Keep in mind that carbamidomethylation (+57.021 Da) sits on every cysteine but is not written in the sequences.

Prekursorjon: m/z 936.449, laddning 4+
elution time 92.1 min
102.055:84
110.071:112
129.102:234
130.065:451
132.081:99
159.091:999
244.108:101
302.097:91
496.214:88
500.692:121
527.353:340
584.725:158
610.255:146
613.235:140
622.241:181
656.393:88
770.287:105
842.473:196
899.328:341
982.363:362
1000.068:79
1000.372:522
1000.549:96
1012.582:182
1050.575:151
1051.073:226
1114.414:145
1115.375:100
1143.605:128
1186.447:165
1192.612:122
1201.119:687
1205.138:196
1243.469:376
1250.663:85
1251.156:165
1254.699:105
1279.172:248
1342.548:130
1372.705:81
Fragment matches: 102.055 = imm. E, 110.071 = imm. H, 129.102 = y1-18, 159.091 = imm. W, 244.108 = int(WG), 302.097 = int(N(deam)GE), 496.214 = b4, 500.692 = b8^2, 527.353 = y5, 584.725 = b9-18^2, 610.255 = b5, 613.235 = b10-18^2, 622.241 = b10^2, 656.393 = y6, 770.287 = b6, 842.473 = y7, 899.328 = b7, 982.363 = b8-18, 1000.372 = b8, 1012.582 = y9, 1050.575 = y19^2, 1051.073 = y19^2 M+1, 1143.605 = y21^2, 1186.447 = b9, 1192.612 = y22-17^2, 1201.119 = y22^2, 1243.469 = b10, 1250.663 = y23^2, 1251.156 = y23^2 M+1, 1254.699 = y11, 1279.172 = y24^2, 1342.548 = b11
Rank 1: HTQENCETWGVN(deam)GETGTLVDMKELGIWEPLAVK - very strong
Mods: deamidation on N12 | Chemical formula: C163H252N42O55S2 | Organism: Homo sapiens | Order not shown by the fragments: H1-E4, G13-E14, T15-K22, E23-L24, G25-I26, P29-K33

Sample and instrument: Sample source (organism): Homo sapiens. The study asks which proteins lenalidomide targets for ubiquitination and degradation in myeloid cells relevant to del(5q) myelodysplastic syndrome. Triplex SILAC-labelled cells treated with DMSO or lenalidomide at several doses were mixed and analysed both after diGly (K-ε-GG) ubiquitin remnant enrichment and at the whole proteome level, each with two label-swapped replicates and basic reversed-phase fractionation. Recorded for this sample: extract: whole proteome; method: triplex SILAC (light/medium/heavy), basic reversed-phase fractionation, Q Exactive; silac mix: light lenalidomide 1 uM, medium lenalidomide 10 uM, heavy DMSO; fraction: 12. Enzyme: trypsin. The data were collected using HCD fragmentation.